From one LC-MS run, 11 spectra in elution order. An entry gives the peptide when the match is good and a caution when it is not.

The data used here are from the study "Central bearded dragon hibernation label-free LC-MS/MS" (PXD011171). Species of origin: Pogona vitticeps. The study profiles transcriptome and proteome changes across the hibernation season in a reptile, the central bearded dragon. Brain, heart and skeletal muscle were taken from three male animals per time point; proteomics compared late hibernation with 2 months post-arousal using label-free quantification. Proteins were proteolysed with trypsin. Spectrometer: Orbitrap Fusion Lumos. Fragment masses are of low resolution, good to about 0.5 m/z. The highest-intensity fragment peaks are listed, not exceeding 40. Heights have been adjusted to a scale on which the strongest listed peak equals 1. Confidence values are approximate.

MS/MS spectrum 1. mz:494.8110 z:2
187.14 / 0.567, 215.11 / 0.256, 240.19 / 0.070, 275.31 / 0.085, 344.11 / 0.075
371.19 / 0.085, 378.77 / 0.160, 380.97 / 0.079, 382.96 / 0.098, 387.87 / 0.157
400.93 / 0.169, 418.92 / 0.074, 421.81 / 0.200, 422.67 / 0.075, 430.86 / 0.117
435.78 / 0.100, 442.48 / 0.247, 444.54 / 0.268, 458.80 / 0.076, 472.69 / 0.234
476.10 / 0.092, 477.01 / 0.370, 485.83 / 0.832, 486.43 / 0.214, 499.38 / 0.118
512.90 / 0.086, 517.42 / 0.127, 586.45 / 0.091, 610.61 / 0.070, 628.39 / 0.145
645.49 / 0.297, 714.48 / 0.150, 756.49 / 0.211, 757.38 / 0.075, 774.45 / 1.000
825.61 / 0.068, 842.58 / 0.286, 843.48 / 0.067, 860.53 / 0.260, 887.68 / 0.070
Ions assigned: nothing assigned
Possible identities: unassigned

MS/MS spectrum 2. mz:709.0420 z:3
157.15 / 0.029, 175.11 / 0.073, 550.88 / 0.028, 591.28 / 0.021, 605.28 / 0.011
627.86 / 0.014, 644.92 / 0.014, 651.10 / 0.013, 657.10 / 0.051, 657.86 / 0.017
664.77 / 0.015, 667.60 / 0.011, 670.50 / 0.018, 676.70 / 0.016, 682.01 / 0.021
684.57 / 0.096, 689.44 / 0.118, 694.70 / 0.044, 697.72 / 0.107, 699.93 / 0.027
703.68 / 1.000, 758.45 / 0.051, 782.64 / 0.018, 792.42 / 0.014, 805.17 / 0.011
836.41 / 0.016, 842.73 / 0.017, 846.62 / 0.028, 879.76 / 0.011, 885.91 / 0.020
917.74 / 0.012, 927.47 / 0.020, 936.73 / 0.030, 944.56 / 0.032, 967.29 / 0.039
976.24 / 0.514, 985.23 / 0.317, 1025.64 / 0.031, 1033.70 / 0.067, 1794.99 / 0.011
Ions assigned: nothing assigned
Possible identities: no confident match

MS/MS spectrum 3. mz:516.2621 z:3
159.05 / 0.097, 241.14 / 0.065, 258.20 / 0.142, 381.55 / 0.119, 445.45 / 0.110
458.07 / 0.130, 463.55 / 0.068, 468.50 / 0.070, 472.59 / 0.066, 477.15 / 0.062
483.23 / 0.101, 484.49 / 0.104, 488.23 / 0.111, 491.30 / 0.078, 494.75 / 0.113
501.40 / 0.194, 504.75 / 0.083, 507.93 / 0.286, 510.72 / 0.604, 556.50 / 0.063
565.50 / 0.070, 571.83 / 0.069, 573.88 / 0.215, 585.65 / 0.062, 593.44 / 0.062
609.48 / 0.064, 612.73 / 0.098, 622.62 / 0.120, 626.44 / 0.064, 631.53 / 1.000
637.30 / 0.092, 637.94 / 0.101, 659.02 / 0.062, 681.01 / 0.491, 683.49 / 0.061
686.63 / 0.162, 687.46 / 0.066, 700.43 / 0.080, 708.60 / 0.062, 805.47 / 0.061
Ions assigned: nothing assigned
Possible identities: no peptide assigned

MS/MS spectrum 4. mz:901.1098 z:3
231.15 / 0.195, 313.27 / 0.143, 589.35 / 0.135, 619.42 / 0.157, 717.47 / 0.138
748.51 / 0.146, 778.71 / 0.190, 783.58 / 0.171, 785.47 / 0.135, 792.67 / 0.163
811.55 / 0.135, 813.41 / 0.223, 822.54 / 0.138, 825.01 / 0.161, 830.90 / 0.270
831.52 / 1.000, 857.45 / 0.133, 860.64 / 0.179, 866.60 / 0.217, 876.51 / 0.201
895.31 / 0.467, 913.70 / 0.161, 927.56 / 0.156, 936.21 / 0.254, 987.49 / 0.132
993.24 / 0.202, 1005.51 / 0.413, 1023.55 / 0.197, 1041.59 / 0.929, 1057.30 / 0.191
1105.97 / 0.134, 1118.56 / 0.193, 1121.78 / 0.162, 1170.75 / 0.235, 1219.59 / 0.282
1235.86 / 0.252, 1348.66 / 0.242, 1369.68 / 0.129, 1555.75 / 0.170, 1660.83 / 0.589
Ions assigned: nothing assigned
Possible identities: not identified

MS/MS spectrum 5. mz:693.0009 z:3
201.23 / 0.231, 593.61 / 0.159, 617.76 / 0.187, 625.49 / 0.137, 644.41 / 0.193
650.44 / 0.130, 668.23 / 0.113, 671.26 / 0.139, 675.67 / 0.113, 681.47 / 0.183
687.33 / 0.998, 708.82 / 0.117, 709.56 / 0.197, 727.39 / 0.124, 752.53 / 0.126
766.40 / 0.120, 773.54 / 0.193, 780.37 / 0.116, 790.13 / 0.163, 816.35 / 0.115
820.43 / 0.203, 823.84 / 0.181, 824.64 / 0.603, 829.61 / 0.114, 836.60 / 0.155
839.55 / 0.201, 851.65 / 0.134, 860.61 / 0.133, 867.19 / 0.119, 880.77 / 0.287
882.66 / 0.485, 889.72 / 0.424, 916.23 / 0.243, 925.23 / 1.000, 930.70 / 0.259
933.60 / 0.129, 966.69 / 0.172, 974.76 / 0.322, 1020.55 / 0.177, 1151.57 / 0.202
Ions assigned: 820.43: y6+ | 933.60: y7+ | 1020.55: y8+ | 1151.57: y9+ | 708.82: y11++ | 773.54: y12++ | 823.84: y13++ | 889.72: y14++ | 593.61: y14+++ | 925.23: y15++ | 974.76: y16++ | 780.37: b7-H2O+ | 201.23: a2+ | 687.33: parent-H2O+++
Possible identities:
* EVAMTEHKMSIEEVC(cam)RK (0.99)
Calculated mass: 2075.9802 Da
Precursor error: +0.3 ppm
Explained intensity: 47%
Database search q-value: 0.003

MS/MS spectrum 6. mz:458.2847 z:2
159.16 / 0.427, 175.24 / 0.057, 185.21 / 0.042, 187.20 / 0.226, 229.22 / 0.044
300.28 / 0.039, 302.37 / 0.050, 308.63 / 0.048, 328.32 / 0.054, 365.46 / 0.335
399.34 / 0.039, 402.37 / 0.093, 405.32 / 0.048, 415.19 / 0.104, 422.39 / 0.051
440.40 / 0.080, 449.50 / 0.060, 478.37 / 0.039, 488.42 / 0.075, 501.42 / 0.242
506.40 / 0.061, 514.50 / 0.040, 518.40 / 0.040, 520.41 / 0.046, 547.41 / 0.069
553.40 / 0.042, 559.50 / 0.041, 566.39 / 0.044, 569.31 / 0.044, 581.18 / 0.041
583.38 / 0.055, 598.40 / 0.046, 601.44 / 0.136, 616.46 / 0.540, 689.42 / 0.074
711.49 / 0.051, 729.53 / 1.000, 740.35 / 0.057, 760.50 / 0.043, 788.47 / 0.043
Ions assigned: 616.46: y6+ | 729.53: y7+ | 365.46: y7++ | 415.19: y8++ | 187.20: b2+ | 300.28: b3+ | 159.16: a2+
Possible identities:
* SVIANKVGK (0.45)
* something else (0.55)

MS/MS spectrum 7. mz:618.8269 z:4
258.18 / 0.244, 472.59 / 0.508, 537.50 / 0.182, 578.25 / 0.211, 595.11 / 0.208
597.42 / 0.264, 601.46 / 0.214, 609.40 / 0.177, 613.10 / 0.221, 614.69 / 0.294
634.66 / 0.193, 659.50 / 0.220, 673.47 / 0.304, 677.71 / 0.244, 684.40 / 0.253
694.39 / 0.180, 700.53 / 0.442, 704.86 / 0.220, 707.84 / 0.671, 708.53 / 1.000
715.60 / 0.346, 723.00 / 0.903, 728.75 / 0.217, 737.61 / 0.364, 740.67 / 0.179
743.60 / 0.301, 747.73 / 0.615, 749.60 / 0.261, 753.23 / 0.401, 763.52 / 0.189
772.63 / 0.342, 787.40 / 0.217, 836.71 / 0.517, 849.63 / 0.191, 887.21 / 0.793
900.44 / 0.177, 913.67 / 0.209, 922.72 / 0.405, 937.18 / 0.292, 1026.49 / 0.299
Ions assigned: nothing assigned
Possible identities: not identified

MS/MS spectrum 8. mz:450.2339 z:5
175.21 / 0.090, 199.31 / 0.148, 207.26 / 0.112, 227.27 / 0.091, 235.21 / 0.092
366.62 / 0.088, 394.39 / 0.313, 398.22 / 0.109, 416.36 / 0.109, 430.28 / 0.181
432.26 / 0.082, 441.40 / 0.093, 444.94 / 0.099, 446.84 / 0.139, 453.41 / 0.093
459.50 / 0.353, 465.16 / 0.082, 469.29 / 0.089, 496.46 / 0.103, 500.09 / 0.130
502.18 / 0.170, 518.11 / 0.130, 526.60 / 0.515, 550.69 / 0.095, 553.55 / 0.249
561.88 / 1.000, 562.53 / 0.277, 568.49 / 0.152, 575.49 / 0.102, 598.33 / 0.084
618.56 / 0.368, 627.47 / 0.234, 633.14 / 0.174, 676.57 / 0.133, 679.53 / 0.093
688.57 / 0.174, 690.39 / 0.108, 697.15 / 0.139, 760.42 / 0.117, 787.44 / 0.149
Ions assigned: nothing assigned
Possible identities: unknown

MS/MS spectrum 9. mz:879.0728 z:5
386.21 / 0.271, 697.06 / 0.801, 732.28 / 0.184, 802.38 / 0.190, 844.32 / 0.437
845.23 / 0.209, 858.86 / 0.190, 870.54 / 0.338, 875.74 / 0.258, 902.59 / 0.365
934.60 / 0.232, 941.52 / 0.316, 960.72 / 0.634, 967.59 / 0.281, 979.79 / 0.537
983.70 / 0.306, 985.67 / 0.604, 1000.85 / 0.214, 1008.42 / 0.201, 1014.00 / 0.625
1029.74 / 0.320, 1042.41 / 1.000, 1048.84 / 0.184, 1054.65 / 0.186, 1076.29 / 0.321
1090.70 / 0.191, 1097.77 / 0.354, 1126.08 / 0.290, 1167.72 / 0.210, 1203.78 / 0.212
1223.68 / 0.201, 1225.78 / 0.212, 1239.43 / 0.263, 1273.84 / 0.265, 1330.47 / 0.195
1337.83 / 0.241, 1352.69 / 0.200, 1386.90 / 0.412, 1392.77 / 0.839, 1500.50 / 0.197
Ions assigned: nothing assigned
Possible identities: no reliable match

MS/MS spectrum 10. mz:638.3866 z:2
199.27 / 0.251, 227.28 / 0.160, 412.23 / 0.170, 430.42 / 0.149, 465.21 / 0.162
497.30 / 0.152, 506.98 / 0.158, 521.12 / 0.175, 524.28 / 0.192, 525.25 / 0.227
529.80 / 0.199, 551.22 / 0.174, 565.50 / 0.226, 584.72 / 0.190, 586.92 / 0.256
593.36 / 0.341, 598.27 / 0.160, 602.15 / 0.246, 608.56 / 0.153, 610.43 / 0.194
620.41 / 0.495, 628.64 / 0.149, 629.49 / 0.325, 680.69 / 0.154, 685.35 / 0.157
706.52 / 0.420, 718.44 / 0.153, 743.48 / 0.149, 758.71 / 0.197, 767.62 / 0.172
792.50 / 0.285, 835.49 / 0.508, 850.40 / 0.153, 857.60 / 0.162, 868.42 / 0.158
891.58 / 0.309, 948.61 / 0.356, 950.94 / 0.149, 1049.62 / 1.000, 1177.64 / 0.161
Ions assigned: 430.42: y4+ | 593.36: y5+ | 706.52: y6+ | 835.49: y7+ | 948.61: y8+ | 1049.62: y9+ | 525.25: y9++ | 227.28: b2+ | 412.23: y4-H2O+ | 199.27: a2+ | 629.49: parent-H2O++
Possible identities:
* ILTLELYAALR (0.95)
Calculated mass: 1274.7598 Da
Precursor error: -0.9 ppm
Explained intensity: 41%
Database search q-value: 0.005

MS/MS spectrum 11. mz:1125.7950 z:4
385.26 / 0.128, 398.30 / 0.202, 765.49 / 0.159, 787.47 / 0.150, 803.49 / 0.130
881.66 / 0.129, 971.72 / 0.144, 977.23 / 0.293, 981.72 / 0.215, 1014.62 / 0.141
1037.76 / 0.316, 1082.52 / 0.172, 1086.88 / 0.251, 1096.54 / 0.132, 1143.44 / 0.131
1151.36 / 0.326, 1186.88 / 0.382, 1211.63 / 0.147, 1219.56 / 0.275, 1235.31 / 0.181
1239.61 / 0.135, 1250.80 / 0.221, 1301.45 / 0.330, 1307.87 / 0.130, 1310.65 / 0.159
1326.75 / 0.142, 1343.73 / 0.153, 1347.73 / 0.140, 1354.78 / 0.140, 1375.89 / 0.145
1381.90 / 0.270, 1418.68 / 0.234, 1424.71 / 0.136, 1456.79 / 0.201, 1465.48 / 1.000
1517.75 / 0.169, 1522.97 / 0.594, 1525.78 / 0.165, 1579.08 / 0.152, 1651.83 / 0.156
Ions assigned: nothing assigned
Possible identities: unassigned